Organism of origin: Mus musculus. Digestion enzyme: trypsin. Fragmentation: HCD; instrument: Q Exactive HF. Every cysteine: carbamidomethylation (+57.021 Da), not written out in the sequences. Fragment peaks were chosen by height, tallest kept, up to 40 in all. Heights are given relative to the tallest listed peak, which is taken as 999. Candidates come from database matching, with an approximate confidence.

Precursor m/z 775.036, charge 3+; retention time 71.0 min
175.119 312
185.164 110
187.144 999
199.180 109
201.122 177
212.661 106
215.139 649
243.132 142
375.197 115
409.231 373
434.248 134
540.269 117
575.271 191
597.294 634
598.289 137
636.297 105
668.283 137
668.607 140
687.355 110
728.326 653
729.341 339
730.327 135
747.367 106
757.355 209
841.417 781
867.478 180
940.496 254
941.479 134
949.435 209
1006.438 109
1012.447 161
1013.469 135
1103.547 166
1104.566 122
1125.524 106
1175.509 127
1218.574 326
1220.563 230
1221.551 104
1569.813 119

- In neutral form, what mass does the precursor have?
  Taking the proton mass 1.00728 off the m/z and then multiplying by 3 gives 2322.086 Da.

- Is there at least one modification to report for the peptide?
  Yes, record oxidation on M5.

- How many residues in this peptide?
  21 residues in total.

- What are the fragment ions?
  y1	175.12
y3	409.23
y4	540.27
y5	597.29
y6	728.33
y7	841.42
y8	940.50
y9	1103.55
y10	1218.57
b2	215.14
b9	949.44
b10	1006.44
b12	1220.56
a2	187.14

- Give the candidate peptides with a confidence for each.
  TIIDM(ox)SSANGVDYVIMGMPHR, almost certain

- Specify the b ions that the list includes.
  b2, b9, b10 and b12.